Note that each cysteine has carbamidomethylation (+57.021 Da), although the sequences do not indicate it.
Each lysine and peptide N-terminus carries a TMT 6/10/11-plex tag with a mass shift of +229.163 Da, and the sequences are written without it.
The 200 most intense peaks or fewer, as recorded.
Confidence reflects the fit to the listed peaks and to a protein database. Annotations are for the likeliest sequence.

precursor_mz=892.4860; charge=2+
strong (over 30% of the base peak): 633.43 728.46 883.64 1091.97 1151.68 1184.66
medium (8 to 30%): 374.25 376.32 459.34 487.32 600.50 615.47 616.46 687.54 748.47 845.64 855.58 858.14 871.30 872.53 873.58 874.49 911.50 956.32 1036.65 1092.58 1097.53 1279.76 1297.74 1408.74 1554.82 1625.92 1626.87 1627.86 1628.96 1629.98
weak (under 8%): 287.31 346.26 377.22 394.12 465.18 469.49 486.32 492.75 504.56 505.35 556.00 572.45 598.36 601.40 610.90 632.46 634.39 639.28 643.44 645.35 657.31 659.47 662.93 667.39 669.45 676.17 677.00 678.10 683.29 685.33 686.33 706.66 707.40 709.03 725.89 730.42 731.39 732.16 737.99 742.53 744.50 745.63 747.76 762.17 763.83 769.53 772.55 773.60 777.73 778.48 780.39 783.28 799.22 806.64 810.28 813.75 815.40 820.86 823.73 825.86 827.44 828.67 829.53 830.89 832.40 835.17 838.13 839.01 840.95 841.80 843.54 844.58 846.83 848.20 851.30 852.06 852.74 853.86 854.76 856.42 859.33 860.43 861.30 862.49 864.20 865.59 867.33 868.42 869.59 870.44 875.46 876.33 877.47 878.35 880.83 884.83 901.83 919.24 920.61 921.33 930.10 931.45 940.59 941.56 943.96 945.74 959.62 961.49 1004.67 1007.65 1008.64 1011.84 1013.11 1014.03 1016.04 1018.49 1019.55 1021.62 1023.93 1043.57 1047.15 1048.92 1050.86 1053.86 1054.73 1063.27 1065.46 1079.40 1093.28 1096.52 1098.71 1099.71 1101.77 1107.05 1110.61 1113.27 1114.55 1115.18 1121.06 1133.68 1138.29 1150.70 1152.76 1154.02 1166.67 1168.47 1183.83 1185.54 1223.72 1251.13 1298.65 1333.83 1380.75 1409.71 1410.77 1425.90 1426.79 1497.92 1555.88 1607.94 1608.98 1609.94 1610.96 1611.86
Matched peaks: y1 +K at 376.32 | y2 +E at 505.35 | y3 +Q at 633.43 | y4 +D at 748.47 | y5 +Y at 911.50 | y6 +W at 1097.53 | y7 +S at 1184.66 | y8 +L at 1297.74 | y9 +L at 1410.77 | y10 +S at 1497.92 | b1 +G at 287.31 | b2 +S at 374.25 | b3 +L at 487.32 | b4 +L at 600.50 | b5 +S at 687.54 | b6 +W at 873.58 | b7 +Y at 1036.65 | b8 +D at 1151.68 | b9 +Q at 1279.76 | b10 +E at 1408.74 | y3-H2O at 615.47 | y3-NH3 at 616.46 | y4-H2O at 730.42 | y7-H2O at 1166.67 | b5-H2O at 669.45 | b6-H2O at 855.58 | b8-H2O at 1133.68 | a2 at 346.26 | a3 at 459.34 | a4 at 572.45 | a5 at 659.47 | a7 at 1008.64 | precursor-H2O++ at 883.64 | y1 M+1 at 377.22 | b4 M+1 at 601.40 | y3 M+1 at 634.39 | b6-H2O M+1 at 856.42 | y6 M+1 at 1098.71 | b8 M+1 at 1152.76 | y7 M+1 at 1185.54 | y8 M+1 at 1298.65 | b10 M+1 at 1409.71
Call: GSLLSWYDQEK (99%)
Molecular formula: C76[13C]8H128N16[15N]2O24
Theoretical neutral mass: 1782.9558 Da
Mass error: +0.9 ppm
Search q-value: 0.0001
Organism: Homo sapiens

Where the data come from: Material from Homo sapiens was analysed. Conditions of this sample: run type: fraction series; strain: Jurkat; material: cells; health: T-cell acute lymphoblastic leukemia cell line; time: 4 hours; tmt channels: vehicle (DMSO) x3, ALV1 1 µM, ALV2 1 µM; fraction: 21. Protease used: trypsin. Instrument = Orbitrap Fusion Lumos; fragmentation = CID. Fragments were measured at unit resolution, so match them within 0.5 m/z.